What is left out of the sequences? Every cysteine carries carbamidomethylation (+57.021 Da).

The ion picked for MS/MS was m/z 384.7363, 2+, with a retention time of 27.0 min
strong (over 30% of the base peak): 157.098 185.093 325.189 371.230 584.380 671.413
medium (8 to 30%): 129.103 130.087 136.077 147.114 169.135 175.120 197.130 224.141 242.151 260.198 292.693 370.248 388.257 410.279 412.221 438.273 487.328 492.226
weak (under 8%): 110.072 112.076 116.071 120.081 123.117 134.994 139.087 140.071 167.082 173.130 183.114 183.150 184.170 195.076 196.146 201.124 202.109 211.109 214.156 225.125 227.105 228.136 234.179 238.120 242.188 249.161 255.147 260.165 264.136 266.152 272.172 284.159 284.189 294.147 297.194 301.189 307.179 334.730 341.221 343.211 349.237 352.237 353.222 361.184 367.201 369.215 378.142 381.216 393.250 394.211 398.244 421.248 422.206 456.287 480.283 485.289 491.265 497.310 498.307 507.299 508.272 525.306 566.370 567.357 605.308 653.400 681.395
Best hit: PSPVQLK [very strong]
Mods: none
Calculated mass: 767.4541 Da
Mass error: +5.1 ppm
Explained intensity: 76%
Bond coverage: 6 of 6
Observed mass: 767.458 Da
Interpreted peaks:
| m/z | ion |
|---|---|
| 129.103 | y1-H2O |
| 130.087 | y1-NH3 |
| 147.114 | y1 |
| 157.098 | a2 |
| 167.082 | b2-H2O |
| 169.135 | internal PV-CO |
| 185.093 | b2 |
| 197.130 | internal PV |
| 214.156 | internal QL-CO |
| 228.136 | internal VQ |
| 242.151 | internal QL |
| 242.188 | y2-H2O |
| 260.198 | y2 |
| 264.136 | b3-H2O |
| 292.693 | y5^2 |
| 325.189 | internal PVQ |
| 341.221 | internal VQL |
| 353.222 | a4 |
| 370.248 | y3-H2O |
| 371.230 | y3-NH3 |
| 381.216 | b4 |
| 388.257 | y3 |
| 412.221 | internal SPVQ |
| 438.273 | internal PVQL |
| 487.328 | y4 |
| 491.265 | b5-H2O |
| 567.357 | y5-NH3 |
| 584.380 | y5 |
| 653.400 | y6-H2O |
| 671.413 | y6 |

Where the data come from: Biological source: Homo sapiens. The proteins underwent trypsin digestion. Acquired with HCD fragmentation.